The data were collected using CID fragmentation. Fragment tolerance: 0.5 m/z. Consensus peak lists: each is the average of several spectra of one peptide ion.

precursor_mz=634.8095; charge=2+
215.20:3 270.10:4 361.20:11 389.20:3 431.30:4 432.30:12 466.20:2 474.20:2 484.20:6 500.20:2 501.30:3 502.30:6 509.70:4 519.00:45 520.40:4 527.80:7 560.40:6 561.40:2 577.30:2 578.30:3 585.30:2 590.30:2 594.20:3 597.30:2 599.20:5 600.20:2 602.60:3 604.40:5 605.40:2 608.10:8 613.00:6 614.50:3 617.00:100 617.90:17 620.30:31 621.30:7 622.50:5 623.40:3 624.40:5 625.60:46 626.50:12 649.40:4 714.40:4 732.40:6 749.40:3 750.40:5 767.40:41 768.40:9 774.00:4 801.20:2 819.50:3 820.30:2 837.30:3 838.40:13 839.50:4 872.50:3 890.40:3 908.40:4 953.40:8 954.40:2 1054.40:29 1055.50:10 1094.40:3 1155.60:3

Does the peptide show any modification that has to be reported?
No modifications to list.

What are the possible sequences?
ITTDAFTSAGER
Confidence: 0.99

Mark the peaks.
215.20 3 b2
270.10 4 ?
361.20 11 y3
389.20 3 ?
431.30 4 b4
432.30 12 y4
466.20 2 ?
474.20 2 a5
484.20 6 b5-18
500.20 2 ?
501.30 3 y5-18
502.30 6 b5
509.70 4 ?
519.00 45 y10-18^2+
520.40 4 ?
527.80 7 y10^2+
560.40 6 ?
561.40 2 ?
577.30 2 ?
578.30 3 y11^2+
585.30 2 ?
590.30 2 ?
594.20 3 ?
597.30 2 ?
599.20 5 ?
600.20 2 ?
602.60 3 ?
604.40 5 ?
605.40 2 ?
608.10 8 ?
613.00 6 ?
614.50 3 ?
617.00 100 ?
617.90 17 ?
620.30 31 y6
621.30 7 ?
622.50 5 ?
623.40 3 ?
624.40 5 ?
625.60 46 parent-18^2+
626.50 12 ?
649.40 4 b6
714.40 4 ?
732.40 6 b7-18
749.40 3 y7-18
750.40 5 b7
767.40 41 y7
768.40 9 y7 iso1
774.00 4 ?
801.20 2 ?
819.50 3 ?
820.30 2 ?
837.30 3 b8
838.40 13 y8
839.50 4 y8 iso1
872.50 3 ?
890.40 3 b9-18
908.40 4 b9
953.40 8 y9
954.40 2 y9 iso1
1054.40 29 y10
1055.50 10 y10 iso1
1094.40 3 ?
1155.60 3 y11

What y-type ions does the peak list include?
y3, y4, y6, y7, y8, y9, y10 and y11.